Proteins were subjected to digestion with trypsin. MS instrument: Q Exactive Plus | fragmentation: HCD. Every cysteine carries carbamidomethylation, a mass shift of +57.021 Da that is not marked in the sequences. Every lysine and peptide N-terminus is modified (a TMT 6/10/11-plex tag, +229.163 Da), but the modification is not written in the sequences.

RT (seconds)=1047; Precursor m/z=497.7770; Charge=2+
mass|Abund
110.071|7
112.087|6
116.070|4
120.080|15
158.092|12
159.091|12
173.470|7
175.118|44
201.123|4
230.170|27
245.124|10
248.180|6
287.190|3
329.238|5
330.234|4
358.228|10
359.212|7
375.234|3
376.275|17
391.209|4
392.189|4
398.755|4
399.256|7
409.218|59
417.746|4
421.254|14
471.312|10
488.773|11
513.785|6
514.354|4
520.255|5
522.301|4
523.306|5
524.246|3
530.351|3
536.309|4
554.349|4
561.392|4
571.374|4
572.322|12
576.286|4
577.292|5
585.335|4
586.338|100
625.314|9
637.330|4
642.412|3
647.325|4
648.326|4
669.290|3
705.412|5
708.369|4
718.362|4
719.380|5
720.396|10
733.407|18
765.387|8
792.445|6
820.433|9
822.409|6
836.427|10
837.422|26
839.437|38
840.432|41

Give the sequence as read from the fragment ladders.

The precursor m/z of 497.7770 at charge 2+ translates to a neutral mass of 993.539 Da.

From a start of water plus a proton (19.018), the y ions read from the C-terminal end:
y1 175.118: +156.100 = R
y3 409.218: +234.100 = a gap (could be A + Y, or F + S, or H + P, in either order)
y4 524.246: +115.028 = D
y5 637.330: +113.084 = L/I
y6 708.369: +71.039 = A
Taking the last y ion from MH+ leaves 286.18 = G with the terminal +229.16

b ladder as read from the N-terminus, with a proton (1.007) as the base:
b1 287.190: +286.183 = G with the terminal +229.16
b2 358.228: +71.038 = A
b3 471.312: +113.084 = L/I
b4 586.338: +115.026 = D
b5 733.407: +147.069 = F
b6 820.433: +87.026 = S
Whole peptide (MH+, less water) minus the last b ion: 156.10 = R

We match the spectrum to GALDFSR, calculated mass 993.545 Da. The masses do not tell L from I, so that choice is not read from the ladders.

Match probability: 99%
Fragment matches:
112.087	R-NH3 immonium
120.080	F immonium
158.092	y1-NH3+
175.118	y1+
230.170	whole tag
245.124	y2-NH3+
287.190	b1+
330.234	a2+
358.228	b2+
391.209	y3-H2O+
392.189	y3-NH3+
409.218	y3+
471.312	b3+
488.773	precursor-H2O++
524.246	y4+
586.338	b4+
637.330	y5+
705.412	a5+
708.369	y6+
733.407	b5+
792.445	a6+
820.433	b6+